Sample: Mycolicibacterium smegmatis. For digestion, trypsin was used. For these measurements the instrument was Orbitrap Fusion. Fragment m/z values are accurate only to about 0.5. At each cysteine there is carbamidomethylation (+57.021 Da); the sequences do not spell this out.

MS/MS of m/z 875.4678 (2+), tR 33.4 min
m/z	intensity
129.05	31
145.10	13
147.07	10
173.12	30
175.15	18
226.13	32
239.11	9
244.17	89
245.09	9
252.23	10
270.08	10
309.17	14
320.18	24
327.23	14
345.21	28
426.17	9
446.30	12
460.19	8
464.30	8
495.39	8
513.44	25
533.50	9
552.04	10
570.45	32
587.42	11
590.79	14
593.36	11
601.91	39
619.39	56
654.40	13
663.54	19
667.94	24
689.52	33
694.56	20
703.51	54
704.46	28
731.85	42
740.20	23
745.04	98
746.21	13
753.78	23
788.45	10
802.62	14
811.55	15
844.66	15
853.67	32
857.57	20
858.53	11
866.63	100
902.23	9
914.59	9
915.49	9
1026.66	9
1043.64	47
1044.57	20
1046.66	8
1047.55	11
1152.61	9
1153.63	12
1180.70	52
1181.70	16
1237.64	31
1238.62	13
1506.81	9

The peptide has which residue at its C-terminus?
K (lysine).

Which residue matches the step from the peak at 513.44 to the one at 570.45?
The observed gap, 57.01, agrees with the residue mass of glycine (G), 57.02.

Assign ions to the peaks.
p-H2O²⁺	866.63
y2	244.17
b11²⁺	619.39
b13²⁺	703.51
b10	1180.70
b9	1043.64
y11²⁺	601.91
y2-H2O	226.13
y6	570.45
y1-H2O	129.05
b11	1237.64
b2	173.12
b6	704.46
y3	345.21
y5	513.44
b12²⁺	667.94
b3	320.18
b9 isotope	1044.57
b10 isotope	1181.70
y3-H2O	327.23
b15²⁺	802.62
a2	145.10
b11 isotope	1238.62
y1	147.07
b9-NH3	1026.66
b8	914.59
b14	1506.81
y5-H2O	495.39
y10	1046.66

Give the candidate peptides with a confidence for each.
TAFIDRPLEHGPATPK (99%)